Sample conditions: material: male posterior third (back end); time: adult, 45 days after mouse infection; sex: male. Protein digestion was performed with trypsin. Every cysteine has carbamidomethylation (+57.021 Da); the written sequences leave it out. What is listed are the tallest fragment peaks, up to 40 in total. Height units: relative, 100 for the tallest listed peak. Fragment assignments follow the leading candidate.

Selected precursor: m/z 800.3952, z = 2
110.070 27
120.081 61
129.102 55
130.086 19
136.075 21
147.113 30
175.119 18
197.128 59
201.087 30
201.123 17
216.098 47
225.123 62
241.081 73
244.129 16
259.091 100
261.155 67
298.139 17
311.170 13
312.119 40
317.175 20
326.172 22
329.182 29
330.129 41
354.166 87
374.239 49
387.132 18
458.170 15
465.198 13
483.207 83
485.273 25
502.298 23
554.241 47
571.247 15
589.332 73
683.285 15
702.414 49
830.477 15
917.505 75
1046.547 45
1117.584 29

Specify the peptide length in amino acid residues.
Length: 14 residues.

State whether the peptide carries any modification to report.
Yes. Modification entry: cyclisation to pyroglutamate on the N-terminus.

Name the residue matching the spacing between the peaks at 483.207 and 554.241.
Gap 71.034: alanine (A), residue mass 71.037.

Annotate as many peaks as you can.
{"y1-H2O": 129.102, "y1-NH3": 130.086, "y1": 147.113, "a2": 197.128, "int. EA": 201.087, "int. LS": 201.123, "int. SQ": 216.098, "b2": 225.123, "int. EE-H2O": 241.081, "y2-NH3": 244.129, "int. EE": 259.091, "y2": 261.155, "int. SQL-H2O": 311.170, "int. EEA-H2O": 312.119, "a3": 326.172, "int. SQL": 329.182, "int. EEA": 330.129, "b3": 354.166, "y3": 374.239, "b4-H2O": 465.198, "b4": 483.207, "y4-NH3": 485.273, "y4": 502.298, "b5": 554.241, "y5": 589.332, "b6": 683.285, "y6": 702.414, "y7": 830.477, "y8": 917.505, "y9": 1046.547, "y10": 1117.584}

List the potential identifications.
[Gln->pyro-Glu]-QLEEAESQLSQLNK, probability 99%